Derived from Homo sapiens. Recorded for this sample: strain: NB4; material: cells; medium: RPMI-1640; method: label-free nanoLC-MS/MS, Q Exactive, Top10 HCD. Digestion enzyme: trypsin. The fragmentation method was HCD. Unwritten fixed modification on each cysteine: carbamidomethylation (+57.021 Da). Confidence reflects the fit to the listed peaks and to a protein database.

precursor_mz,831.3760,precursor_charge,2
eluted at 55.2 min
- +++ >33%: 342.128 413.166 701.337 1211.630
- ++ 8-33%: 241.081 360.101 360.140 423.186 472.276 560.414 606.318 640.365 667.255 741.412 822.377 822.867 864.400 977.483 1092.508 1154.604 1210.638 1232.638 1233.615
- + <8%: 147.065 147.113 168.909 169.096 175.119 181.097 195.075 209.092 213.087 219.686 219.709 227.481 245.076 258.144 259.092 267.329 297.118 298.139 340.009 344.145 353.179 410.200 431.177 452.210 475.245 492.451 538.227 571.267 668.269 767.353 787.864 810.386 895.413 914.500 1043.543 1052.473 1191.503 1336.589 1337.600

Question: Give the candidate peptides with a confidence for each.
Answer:
1) EPVDEDLYPEHYR (99%)

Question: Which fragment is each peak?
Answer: 175.119: y1+; 209.092: b2-H2O+; 344.145: int VDE; 360.101: int DED; 423.186: b4-H2O+; 475.245: y3+; 667.255: b6-H2O+; 701.337: y5+; 822.377: prec-H2O++; 822.867: prec-NH3++; 864.400: y6+; 977.483: y7+; 1092.508: y8+; 1336.589: y10+; 1337.600: y10+ 13C

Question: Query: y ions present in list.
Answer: y1, y3, y5, y6, y7, y8 and y10.

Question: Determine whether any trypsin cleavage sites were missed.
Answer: It has none.

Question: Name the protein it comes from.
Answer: DNA (cytosine-5)-methyltransferase 1 (DNMT1, P26358), residues 962 to 974.